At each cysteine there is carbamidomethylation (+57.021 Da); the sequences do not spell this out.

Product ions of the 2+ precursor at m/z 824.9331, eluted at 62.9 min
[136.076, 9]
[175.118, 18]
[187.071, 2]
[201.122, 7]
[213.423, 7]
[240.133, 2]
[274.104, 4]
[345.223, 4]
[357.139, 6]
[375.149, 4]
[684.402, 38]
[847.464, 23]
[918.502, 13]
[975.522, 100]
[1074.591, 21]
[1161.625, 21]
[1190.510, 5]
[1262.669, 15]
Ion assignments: y1 +R 175.12 | y3 +AV 345.22 | y6 +PIE 684.40 | y7 +Y 847.46 | y8 +A 918.50 | y9 +G 975.52 | y10 +V 1074.59 | y11 +S 1161.63 | y12 +T 1262.67 | b2 +LS 201.12 | b3-H2O 240.13 | internal GE 187.07 | internal SGE 274.10 | internal SGET 375.15 | imm. Y 136.08
Likeliest peptide: LSGETSVGAYPIEAVR
Estimated confidence: near certain
Elemental formula: C72H117N19O25; Monoisotopic mass: 1647.8468 Da; Precursor error: +2.9 ppm; Observed mass: 1647.852 Da; Cleavage: one end was not made by the enzyme

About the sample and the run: Proteins were cut into peptides with trypsin. MS/MS acquired on Q Exactive.